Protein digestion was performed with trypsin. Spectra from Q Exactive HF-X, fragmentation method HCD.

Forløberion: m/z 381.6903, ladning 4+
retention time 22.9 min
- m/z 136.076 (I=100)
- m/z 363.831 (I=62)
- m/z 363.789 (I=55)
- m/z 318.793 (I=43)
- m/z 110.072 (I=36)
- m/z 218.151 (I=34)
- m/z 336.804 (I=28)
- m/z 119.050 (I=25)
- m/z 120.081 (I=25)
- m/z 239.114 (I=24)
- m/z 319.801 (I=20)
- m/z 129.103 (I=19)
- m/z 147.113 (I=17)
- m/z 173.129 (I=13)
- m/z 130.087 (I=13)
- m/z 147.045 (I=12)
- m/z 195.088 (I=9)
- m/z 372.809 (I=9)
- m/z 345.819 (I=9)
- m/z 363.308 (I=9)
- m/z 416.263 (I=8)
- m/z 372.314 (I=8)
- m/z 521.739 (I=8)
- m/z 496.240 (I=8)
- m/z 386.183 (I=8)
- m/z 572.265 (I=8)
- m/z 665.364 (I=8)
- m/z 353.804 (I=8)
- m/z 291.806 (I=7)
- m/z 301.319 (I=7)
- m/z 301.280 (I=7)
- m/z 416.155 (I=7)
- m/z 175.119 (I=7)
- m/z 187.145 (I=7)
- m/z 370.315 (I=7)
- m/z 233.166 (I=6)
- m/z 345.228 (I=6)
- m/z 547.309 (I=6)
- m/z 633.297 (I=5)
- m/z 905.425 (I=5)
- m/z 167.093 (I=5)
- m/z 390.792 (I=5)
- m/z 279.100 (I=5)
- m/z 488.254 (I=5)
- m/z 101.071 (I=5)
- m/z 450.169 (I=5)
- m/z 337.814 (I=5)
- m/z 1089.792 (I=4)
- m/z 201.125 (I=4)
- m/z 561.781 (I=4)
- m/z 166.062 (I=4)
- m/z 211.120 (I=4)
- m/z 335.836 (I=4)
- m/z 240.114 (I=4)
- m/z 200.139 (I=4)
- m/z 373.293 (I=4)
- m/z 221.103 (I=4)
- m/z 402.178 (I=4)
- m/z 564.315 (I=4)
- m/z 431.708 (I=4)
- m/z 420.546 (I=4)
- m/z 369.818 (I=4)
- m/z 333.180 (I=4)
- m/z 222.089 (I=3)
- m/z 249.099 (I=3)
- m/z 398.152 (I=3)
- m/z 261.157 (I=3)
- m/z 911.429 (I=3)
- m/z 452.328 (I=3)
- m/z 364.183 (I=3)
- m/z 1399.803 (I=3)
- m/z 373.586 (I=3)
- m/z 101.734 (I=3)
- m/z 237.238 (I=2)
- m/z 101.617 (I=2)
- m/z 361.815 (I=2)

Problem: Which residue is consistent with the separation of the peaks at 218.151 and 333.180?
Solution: Gap of 115.029 observed, consistent with residue mass 115.027 for aspartate (D).

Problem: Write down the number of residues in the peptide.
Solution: 12 residues in total.

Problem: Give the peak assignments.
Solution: y(1) at 147.113; y(2) at 218.151; y(3) at 333.180; y(3)^2+ at 167.093; y(4) at 496.240; y(5) at 633.297; y(7)^2+ at 431.708; y(8)^2+ at 488.254; y(9)^2+ at 561.781; y(10)^3+ at 420.546; b(3) at 402.178; y(1)-H2O at 129.103; y(1)-NH3 at 130.087; y(2)-H2O at 200.139; y(2)-NH3 at 201.125; y(4)-NH3^2+ at 240.114; internal-THF at 386.183; Imm-Q at 101.071; Imm-H at 110.072; Imm-F at 120.081; Imm-Y at 136.076

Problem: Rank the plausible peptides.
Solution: {"YTHFLTQHYDAK": 0.99}

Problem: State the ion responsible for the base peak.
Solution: m/z 136.076 is labelled Imm-Y, which refers to the immonium ion of tyrosine.

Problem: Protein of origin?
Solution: Angiogenin (ANG, P03950), residues 30 to 41.

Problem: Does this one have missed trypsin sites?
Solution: Zero missed sites.